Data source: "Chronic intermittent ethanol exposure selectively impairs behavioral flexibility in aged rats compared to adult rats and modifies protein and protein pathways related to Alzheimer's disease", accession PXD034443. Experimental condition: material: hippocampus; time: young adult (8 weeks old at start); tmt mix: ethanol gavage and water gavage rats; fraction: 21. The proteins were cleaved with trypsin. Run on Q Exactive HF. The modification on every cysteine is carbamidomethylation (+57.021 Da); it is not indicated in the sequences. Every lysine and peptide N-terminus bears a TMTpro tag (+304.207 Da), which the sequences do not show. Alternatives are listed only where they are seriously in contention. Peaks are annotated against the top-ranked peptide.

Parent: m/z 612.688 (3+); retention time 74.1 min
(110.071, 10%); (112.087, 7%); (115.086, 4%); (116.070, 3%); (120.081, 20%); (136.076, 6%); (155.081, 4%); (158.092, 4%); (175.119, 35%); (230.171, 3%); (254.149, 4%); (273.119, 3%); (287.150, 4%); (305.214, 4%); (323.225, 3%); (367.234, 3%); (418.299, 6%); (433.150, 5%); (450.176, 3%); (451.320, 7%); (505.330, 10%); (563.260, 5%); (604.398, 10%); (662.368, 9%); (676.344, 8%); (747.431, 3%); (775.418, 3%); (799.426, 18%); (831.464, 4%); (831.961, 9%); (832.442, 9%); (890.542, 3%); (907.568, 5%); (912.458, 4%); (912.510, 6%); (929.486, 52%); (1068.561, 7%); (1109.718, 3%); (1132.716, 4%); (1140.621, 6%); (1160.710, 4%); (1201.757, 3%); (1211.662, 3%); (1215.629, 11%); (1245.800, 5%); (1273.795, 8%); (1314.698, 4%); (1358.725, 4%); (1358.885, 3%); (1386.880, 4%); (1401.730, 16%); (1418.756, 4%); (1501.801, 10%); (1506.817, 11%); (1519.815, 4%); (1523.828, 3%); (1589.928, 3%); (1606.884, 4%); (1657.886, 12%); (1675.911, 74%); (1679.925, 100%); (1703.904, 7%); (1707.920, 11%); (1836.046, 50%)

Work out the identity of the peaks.
- 175.119: y1 +R
- 450.176: y3 +CD
- 563.260: y4 +L
- 676.344: y5 +L
- 775.418: y6 +V
- 929.486: y8 +PG
- 1418.756: y12
- 418.299: b1 +L
- 505.330: b2 +S
- 604.398: b3 +V
- 907.568: b5 +FR
- 1160.710: b8 +PGV
- 1273.795: b9 +L
- 1386.880: b10 +L
- 831.464: b12++ +CD
- 158.092: y1-NH3
- 273.119: y2-NH3
- 433.150: y3-NH3
- 912.458: y8-NH3
- 1068.561: y9-NH3
- 1215.629: y10-NH3
- 1314.698: y11-NH3
- 1401.730: y12-NH3
- 890.542: b5-NH3
- 1132.716: a8
- 1245.800: a9
- 1358.885: a10
- 1836.046: precursor
- 254.149: int PGV
- 367.234: int PGVL
- 112.087: R-NH3 immonium
- 120.081: F immonium
- 305.214: cleaved tag

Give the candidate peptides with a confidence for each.
LSVFRPGVLLCDR (firm)

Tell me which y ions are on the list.
y1, y3, y4, y5, y6, y8 and y12.

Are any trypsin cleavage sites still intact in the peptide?
Missed cleavages: none.

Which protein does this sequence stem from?
Protein HTATIP2 (Htatip2, B0BNF8), residues 162 to 174.

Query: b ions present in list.
b1, b2, b3, b5, b8, b9, b10 and b12.